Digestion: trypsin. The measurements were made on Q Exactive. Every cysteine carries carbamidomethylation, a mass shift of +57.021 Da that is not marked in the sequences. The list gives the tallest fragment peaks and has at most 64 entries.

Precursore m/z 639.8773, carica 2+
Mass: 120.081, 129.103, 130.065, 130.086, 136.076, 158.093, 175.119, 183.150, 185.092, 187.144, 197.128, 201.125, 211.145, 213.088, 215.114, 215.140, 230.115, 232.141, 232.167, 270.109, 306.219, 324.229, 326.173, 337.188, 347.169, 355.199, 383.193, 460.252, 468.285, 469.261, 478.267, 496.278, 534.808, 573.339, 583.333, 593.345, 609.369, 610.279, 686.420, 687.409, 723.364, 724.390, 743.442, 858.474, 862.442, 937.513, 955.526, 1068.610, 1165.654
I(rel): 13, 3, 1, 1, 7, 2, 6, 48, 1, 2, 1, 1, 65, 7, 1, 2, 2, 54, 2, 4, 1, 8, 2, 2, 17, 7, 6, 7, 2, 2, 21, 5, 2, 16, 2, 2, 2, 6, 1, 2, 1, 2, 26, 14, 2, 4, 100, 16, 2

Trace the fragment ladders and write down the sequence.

The precursor ion (m/z 639.8773, charge 2+) has a neutral mass of 1277.740 Da.

y series, read from the C-terminus, beginning at water plus a proton (19.018):
y1 175.119: +156.101 = R
y2 232.141: +57.022 = G
y3 347.169: +115.028 = a mass that would fit D
y4 460.252: +113.083 = L/I
y5 573.339: +113.087 = L/I
y6 686.420: +113.081 = L/I
y7 743.442: +57.022 = G
y8 858.474: +115.032 = D
y9 955.526: +97.052 = P
y10 1068.610: +113.084 = L/I
y11 1165.654: +97.044 = P
From the final y ion to the whole peptide (MH+): 113.09 = L/I

Take a proton (1.007) as the start and read the b series from the N-terminus:
b2 211.145: +210.138 = maybe L/I + P; order not shown
b3 324.229: +113.084 = L/I

These singly charged ions give only part of the sequence: LPLPDGLLL<115.028>GR. Each L may be isoleucine.

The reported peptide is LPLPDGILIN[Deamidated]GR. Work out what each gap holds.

Gap 115.028 -> N[Deamidated] (115.027)
Whole peptide: calculated 1277.734 Da, measured 1277.740.

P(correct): 0.99
Peak identities: y1 (175.12) | y2 (232.14) | y3 (347.17) | y4 (460.25) | y5 (573.34) | y6 (686.42) | y7 (743.44) | y8 (858.47) | y9 (955.53) | y9^2+ (478.27) | y10 (1068.61) | y10^2+ (534.81) | y11 (1165.65) | y11^2+ (583.33) | b2 (211.15) | b3 (324.23) | y1-NH3 (158.09) | y2-NH3 (215.11) | y9-H2O (937.51) | y9-H2O^2+ (469.26) | b3-H2O (306.22) | a2 (183.15) | int(PD-CO) (185.09) | int(PD) (213.09) | int(PDG) (270.11) | int(LPD) (326.17) | int(LPDG) (383.19) | int(PDGIL) (496.28)